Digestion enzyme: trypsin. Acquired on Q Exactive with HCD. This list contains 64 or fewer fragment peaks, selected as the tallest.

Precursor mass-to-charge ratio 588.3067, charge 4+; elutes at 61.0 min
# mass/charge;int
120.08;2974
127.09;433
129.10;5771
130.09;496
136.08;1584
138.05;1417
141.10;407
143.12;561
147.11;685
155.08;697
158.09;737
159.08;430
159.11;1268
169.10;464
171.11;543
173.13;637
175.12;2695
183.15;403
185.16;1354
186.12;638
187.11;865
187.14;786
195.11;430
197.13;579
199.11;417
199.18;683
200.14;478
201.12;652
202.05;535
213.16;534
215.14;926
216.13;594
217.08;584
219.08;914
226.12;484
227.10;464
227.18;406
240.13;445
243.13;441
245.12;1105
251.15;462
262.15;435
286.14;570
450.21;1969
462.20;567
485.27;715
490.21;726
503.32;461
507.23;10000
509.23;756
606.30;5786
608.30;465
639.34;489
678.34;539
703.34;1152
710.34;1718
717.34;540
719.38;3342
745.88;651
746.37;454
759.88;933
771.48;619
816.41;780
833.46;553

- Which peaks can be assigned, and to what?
  int(GI-CO) = 143.12, b2-CH4SO = 155.08, y1-NH3 = 158.09, int(GI) = 171.11, int(IS-CO) = 173.13, y1 = 175.12, int(VI-CO) = 185.16, int(IL-CO) = 199.18, int(IS) = 201.12, int(VI) = 213.16, int(EI-CO) = 215.14, int(SK) = 216.13, int(SE) = 217.08, b2 = 219.08, int(IL) = 227.18, int(EI) = 243.13, y2-NH3 = 245.12, y2 = 262.15, int(IGD) = 286.14, y4 = 450.21, b4 = 462.20, y5-NH3 = 490.21, y5 = 507.23, y6 = 606.30, b7-CH4SO = 639.34, b7 = 703.34, b14++ = 710.34, y7 = 719.38, b15++ = 759.88, b16++ = 816.41

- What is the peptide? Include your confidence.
  AM[+15.9949]KDAGISKSEIGDVILVGGMSR
Confidence: high

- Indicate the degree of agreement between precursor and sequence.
  A theoretical m/z of 588.3081 puts the error at -2.3 ppm.

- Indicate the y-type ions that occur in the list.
  y1, y2, y4, y5, y6 and y7.

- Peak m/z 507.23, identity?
  Assignment for m/z 507.23: y5, i.e. the last 5 residues (GGMSR), charge 1+.